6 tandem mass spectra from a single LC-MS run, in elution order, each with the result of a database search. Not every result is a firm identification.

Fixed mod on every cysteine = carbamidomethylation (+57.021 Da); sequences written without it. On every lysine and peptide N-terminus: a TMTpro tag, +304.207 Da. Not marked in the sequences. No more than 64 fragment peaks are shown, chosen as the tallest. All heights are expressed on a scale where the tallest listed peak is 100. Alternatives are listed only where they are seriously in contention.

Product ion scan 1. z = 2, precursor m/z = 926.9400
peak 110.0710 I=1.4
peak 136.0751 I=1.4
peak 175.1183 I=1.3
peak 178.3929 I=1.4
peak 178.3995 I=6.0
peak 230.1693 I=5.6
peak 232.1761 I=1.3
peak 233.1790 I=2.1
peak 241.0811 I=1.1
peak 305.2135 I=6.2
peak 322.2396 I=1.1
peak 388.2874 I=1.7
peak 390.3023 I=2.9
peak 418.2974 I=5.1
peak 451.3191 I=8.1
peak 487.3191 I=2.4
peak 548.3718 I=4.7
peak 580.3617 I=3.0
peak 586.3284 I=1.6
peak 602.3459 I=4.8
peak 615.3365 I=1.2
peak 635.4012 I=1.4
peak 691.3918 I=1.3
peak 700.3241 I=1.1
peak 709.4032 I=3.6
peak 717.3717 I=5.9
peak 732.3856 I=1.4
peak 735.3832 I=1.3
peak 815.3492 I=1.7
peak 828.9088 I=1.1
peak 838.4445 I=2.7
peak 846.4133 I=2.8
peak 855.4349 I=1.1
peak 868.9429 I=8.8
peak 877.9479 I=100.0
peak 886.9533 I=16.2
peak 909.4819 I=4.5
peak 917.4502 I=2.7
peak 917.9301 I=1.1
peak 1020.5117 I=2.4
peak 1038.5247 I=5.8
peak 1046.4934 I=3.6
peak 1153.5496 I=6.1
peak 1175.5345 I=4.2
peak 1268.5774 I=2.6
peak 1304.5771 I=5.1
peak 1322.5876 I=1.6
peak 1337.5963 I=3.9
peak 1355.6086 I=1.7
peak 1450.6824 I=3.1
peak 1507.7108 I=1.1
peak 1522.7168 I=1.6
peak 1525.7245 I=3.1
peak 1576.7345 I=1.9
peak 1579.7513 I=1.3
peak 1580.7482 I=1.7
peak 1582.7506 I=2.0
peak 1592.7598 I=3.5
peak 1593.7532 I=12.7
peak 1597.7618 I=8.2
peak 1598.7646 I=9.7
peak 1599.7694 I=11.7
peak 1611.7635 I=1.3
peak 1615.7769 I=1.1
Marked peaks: y1 +K 451.3191 | y2 +E 580.3617 | y3 +E 709.4032 | y4 +E 838.4445 | y5 +A 909.4819 | y6 +E 1038.5247 | y7 +D 1153.5496 | y8 +D 1268.5774 | b1 +I 418.2974 | b3 +S[Phospho]D 700.3241 | b4 +D 815.3492 | y3-H2O 691.3918 | y6-H2O 1020.5117 | y9-H3PO4 1337.5963 | b2-H3PO4 487.3191 | b3-H3PO4 602.3459 | b4-H3PO4 717.3717 | b5-H3PO4 846.4133 | b6-H3PO4 917.4502 | b7-H3PO4 1046.4934 | b8-H3PO4 1175.5345 | b9-H3PO4 1304.5771 | a1 390.3023 | precursor-H3PO4^2 877.9479 | precursor-H2O^2 917.9301 | whole tag 305.2135
Proposed peptide: IS[Phospho]DDEAEEEK (0.99)
Formula: C62[13C]14H124N13[15N]4O33P
Cleavage: one end was not made by the enzyme

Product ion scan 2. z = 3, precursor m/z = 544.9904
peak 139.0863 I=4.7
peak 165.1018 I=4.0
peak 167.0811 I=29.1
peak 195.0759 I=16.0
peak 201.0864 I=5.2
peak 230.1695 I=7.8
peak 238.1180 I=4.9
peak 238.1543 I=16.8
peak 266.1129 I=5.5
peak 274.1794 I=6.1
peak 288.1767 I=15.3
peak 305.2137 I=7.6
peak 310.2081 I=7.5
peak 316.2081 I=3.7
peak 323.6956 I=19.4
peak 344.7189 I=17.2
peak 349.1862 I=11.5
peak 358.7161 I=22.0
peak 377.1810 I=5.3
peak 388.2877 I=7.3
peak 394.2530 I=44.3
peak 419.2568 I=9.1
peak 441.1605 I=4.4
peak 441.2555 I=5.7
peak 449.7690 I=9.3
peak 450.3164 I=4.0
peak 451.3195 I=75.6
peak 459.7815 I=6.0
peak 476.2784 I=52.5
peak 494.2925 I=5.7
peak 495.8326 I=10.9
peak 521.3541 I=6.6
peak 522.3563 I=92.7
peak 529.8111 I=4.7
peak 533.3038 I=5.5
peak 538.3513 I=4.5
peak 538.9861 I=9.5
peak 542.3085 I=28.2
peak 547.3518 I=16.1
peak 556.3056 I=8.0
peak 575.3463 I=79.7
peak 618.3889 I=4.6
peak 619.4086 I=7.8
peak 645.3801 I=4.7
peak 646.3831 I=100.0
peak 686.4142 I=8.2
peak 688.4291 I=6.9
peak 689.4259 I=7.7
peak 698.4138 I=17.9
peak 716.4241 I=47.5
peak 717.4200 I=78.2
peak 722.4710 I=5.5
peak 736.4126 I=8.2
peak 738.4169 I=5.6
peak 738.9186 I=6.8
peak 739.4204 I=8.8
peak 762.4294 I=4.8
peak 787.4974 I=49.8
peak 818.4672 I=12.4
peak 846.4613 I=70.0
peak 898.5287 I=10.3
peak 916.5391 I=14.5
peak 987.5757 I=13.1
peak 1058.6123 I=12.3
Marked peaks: y1 +K 451.3195 | y2 +A 522.3563 | y3 +P 619.4086 | y3^2 310.2081 | y4 +S[Dehydrated] 688.4291 | y4^2 344.7189 | y5 +V 787.4974 | y5^2 394.2530 | y6 +E 916.5391 | y7 +A 987.5757 | y7^2 494.2925 | y8 +A 1058.6123 | y8^2 529.8111 | b1 +N 419.2568 | b2 +G 476.2784 | b3 +V 575.3463 | b4 +A 646.3831 | b5 +A 717.4200 | b6 +E 846.4613 | y6-H2O 898.5287 | y6-H2O^2 449.7690 | a3 547.3518 | a4 618.3889 | a5 689.4259 | a6 818.4672 | precursor-H2O^3 538.9861 | S[Dehydrated]P-CO internal 139.0863 | S[Dehydrated]P internal 167.0811 | AE internal 201.0864 | S[Dehydrated]PA internal 238.1180 | whole tag 305.2137
Proposed peptide: NGVAAEVS[Dehydrated]PAK (0.90)
Formula: C60[13C]14H123N15[15N]4O21
Protein match: HIRA-interacting protein 3 (HIRIP3, Q9BW71)
Taxon: Homo sapiens

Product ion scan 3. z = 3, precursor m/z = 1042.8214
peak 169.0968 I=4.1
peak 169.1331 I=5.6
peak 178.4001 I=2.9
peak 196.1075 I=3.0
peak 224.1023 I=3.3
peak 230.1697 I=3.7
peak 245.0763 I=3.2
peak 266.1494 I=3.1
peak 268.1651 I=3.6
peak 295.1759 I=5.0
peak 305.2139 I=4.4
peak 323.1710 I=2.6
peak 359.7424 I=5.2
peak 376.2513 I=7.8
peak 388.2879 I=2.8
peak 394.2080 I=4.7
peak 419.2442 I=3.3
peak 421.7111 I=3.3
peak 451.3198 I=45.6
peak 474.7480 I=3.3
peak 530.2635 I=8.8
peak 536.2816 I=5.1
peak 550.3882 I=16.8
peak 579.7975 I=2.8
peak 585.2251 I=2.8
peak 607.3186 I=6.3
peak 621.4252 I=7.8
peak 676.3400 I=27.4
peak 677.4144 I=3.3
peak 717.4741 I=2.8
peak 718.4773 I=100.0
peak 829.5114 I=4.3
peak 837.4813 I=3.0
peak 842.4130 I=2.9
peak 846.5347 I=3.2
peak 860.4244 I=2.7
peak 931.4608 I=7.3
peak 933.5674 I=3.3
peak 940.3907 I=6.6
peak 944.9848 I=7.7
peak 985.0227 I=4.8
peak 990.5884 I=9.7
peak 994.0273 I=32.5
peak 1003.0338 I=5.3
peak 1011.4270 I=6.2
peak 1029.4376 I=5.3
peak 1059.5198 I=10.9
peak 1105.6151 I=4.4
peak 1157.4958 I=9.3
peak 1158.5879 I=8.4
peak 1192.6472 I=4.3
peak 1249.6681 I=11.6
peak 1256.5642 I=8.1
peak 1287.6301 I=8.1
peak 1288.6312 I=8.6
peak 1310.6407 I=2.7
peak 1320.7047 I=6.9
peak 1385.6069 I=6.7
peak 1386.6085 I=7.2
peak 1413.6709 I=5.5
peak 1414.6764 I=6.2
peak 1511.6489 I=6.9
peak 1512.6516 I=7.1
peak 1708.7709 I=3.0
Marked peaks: y1 +K 451.3198 | y2 +V 550.3882 | y3 +A 621.4252 | y4 +P 718.4773 | y4^2 359.7424 | y5 +Q 846.5347 | y6 +S 933.5674 | y7 +G 990.5884 | y8 +D 1105.6151 | y9 +S 1192.6472 | y10 +G 1249.6681 | y11 +A 1320.7047 | y14^2 +S[Phospho]PV 842.4130 | b1 +A 376.2513 | b2 +C 536.2816 | b3 +A 607.3186 | b7 1029.4376 | b8 +Q 1157.4958 | b9 +V 1256.5642 | b10 +E 1385.6069 | y5-NH3 829.5114 | b4-H3PO4 676.3400 | b6-H3PO4 860.4244 | b6-H2O 940.3907 | b7-H3PO4 931.4608 | b7-H2O 1011.4270 | b8-H3PO4 1059.5198 | b9-H3PO4 1158.5879 | b10-H3PO4 1287.6301 | b12-H3PO4 1511.6489 | PA internal 169.0968 | PVA internal 268.1651 | whole tag 305.2139 | b10-H3PO4+i 1288.6312 | b10+i 1386.6085 | b12-H3PO4+i 1512.6516
Proposed peptide: ACAS[Phospho]PSAQVEGS[Phospho]PVAGSDGSQPAVK with an M+1 precursor (0.99)
Formula: C112[13C]14H209N31[15N]4O50P2S
Protein match: Leucine-rich repeat and WD repeat-containing protein 1 (LRWD1, Q9UFC0)
Taxon: Homo sapiens

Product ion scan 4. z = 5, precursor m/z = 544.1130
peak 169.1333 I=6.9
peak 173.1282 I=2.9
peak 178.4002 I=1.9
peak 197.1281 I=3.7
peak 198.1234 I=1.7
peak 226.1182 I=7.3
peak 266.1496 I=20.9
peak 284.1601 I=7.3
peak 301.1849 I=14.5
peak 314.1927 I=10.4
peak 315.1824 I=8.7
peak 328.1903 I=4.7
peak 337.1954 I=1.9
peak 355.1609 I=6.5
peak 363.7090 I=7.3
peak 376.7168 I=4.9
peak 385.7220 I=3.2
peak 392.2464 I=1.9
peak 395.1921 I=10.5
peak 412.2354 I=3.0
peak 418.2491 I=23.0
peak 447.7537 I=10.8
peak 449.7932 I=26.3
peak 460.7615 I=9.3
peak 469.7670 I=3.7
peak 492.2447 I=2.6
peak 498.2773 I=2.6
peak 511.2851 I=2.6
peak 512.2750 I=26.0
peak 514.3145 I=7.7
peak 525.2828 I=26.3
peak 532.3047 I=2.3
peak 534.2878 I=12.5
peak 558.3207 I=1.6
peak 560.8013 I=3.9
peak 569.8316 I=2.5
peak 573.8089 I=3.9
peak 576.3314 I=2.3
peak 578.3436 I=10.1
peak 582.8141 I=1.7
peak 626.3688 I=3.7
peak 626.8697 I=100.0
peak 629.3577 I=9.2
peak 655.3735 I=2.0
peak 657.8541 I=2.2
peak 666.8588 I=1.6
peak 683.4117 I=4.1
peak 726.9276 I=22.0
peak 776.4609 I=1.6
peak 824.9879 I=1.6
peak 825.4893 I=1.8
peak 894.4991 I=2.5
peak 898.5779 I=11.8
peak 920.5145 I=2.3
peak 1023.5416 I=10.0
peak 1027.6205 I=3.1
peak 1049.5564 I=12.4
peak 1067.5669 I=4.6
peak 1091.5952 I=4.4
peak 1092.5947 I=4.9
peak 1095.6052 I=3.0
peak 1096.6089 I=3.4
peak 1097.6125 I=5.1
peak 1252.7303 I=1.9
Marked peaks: y11^2 776.4609 | y12^2 +P 824.9879 | y17^2 1092.5947 | b7 1067.5669 | b7-H2O 1049.5564 | y12^2+i 825.4893
Proposed peptide: LNFDVSSPNGILLFREASK with an M+1 precursor (0.60)

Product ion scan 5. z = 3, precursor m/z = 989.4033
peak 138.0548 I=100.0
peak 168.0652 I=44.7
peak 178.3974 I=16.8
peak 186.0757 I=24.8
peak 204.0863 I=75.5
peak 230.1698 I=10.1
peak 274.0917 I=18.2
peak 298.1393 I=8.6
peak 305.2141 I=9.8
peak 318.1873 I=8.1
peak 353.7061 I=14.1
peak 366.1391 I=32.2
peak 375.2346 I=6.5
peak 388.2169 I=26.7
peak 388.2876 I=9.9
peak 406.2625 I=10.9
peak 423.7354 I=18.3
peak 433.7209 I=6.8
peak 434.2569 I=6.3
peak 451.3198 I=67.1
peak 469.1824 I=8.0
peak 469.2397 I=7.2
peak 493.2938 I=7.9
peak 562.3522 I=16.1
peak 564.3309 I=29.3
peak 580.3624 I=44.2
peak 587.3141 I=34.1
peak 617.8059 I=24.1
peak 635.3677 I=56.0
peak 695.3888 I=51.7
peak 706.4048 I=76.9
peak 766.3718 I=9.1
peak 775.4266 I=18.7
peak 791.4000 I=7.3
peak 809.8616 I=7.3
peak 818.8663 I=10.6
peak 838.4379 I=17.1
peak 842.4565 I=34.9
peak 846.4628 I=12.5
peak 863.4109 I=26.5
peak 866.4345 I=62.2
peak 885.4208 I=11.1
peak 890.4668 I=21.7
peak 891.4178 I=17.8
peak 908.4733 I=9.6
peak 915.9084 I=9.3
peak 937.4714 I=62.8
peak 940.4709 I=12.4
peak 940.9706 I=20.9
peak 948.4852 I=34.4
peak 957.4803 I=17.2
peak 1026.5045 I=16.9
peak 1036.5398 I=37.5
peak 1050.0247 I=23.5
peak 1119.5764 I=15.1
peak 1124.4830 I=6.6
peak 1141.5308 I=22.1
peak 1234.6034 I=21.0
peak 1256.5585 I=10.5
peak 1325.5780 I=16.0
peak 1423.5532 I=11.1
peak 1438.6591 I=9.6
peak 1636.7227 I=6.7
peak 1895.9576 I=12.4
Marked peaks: y1 +K 451.3198 | y2 +E 580.3624 | y3 +D 695.3888 | y4 +F 842.4565 | y5 +D 957.4803 | y6 +S[Phospho] 1124.4830 | b1 +T 406.2625 | b2 +S 493.2938 | b3 +A 564.3309 | b4 +A 635.3677 | b5 +A 706.4048 | b6 +C 866.4345 | b7 +A 937.4714 | b8 +V 1036.5398 | y2-H2O 562.3522 | y6-H3PO4 1026.5045 | y7-H3PO4 1141.5308 | y8-H3PO4 1256.5585 | y9-H3PO4 1423.5532 | b9-H3PO4 1119.5764 | b10-H3PO4 1234.6034 | a6 838.4379 | whole tag 305.2141
Proposed peptide: TSAAACAVT[Phospho]DLS[Phospho]DDS[Phospho]DFDEK (0.98)
Formula: C101[13C]14H185N24[15N]4O54P3S
Protein match: Something about silencing protein 10 (UTP3, Q9NQZ2)
Taxon: Homo sapiens

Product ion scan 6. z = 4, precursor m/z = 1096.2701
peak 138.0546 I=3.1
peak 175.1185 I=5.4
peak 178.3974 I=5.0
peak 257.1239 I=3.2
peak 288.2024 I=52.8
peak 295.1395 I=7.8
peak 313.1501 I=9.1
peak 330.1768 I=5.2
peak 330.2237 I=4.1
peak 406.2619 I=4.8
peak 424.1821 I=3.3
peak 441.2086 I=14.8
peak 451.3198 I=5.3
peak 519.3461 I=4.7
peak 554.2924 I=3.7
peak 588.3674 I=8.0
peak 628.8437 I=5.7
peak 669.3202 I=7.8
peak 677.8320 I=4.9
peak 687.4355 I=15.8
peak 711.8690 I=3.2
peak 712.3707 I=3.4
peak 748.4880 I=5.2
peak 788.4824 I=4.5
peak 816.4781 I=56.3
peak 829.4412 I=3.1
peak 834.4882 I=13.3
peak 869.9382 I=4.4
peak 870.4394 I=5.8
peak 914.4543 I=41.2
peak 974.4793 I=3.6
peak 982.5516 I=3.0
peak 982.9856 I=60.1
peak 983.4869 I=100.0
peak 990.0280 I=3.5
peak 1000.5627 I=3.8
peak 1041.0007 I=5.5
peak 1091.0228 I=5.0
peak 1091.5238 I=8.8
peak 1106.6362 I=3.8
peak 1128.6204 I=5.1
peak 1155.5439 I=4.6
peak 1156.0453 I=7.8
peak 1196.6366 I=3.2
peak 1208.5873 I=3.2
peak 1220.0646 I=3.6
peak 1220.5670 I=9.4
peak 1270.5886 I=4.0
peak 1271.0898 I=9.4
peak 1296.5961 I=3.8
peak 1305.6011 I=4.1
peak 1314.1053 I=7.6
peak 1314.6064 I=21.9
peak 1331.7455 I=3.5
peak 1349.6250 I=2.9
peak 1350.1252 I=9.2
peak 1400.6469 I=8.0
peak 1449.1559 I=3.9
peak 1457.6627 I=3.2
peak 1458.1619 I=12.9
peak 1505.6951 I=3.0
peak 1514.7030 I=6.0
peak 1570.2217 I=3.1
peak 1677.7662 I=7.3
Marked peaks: y1 +R 175.1185 | y2 +L 288.2024 | y7 829.4412 | y10 +PNR 1196.6366 | y12^2 +PE 711.8690 | y15^2 +TSQ 869.9382 | y17^2 +PE 982.9856 | y19^2 +TD 1091.0228 | y20^2 +E 1155.5439 | y21^2 +E 1220.0646 | y22^2 +T 1270.5886 | y23^2 +S 1314.1053 | y24^2 +A 1349.6250 | y26^2 +DT 1457.6627 | b1 +T 406.2619 | b2 +L 519.3461 | b5 +S[Phospho]VE 914.4543 | y17-NH3^2 974.4793 | y23-NH3^2 1305.6011 | y26-NH3^2 1449.1559 | y27-NH3^2 1505.6951 | b3-H3PO4 588.3674 | b4-H3PO4 687.4355 | b5-H3PO4 816.4781 | b7-H3PO4 1000.5627 | b8-H3PO4 1128.6204 | b8-H2O 1208.5873 | precursor-H2O^4 1091.5238 | QQ internal 257.1239 | PSQ-H2O internal 295.1395 | PSQ internal 313.1501 | PSQQ internal 441.2086 | PSQQL internal 554.2924 | PSQQLD internal 669.3202 | y12^2+i 712.3707 | y15^2+i 870.4394 | y17^2+i 983.4869 | y20^2+i 1156.0453 | y21^2+i 1220.5670 | y22^2+i 1271.0898 | y23^2+i 1314.6064 | y24^2+i 1350.1252 | y26^2+i 1458.1619
Proposed peptide: TLS[Phospho]VEPSQQLDTASTEETDPETSQPEPNRPSELDLR with an M+1 precursor (0.98)
Formula: C173[13C]7H292N47[15N]2O75P
Protein match: Gem-associated protein 5 (GEMIN5, Q8TEQ6)
Taxon: Homo sapiens

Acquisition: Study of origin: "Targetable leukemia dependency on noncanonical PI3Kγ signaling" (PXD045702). The sample derives from Homo sapiens. The sample: extract: phosphopeptide enrichment (Fe-NTA). Enzyme: trypsin. Instrument: Orbitrap Fusion Lumos; fragmentation: HCD.